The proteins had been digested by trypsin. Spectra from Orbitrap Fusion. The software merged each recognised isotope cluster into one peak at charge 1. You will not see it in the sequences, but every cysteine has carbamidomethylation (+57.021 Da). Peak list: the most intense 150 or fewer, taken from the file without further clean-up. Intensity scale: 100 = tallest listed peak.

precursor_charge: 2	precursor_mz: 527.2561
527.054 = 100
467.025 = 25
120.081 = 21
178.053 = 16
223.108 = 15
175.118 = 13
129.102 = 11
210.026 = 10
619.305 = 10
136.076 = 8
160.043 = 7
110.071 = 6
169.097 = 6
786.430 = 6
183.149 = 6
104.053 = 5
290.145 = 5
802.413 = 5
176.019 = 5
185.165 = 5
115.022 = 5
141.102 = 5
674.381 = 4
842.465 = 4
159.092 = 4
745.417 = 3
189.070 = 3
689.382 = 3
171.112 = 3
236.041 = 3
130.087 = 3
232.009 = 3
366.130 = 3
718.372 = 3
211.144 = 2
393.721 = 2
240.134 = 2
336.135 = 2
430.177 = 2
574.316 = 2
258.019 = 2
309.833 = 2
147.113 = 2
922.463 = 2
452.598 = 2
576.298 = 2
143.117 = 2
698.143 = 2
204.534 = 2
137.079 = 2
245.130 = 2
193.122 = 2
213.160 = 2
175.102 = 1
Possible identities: {"MGFVTLDDR": 0.99}
PTMs: none | Precursor mass error: +1.5 ppm | Explained intensity: 17% | Cleavages seen: 6 of 8
Fragment ions:
| m/z | ion |
|---|---|
| 120.08 | Imm-F |
| 175.12 | y1 |
| 619.31 | y5 |
| 104.05 | Imm-M |
| 290.15 | y2 |
| 189.07 | b2 |
| 718.37 | y6 |
| 336.14 | b3 |
| 922.46 | y8 |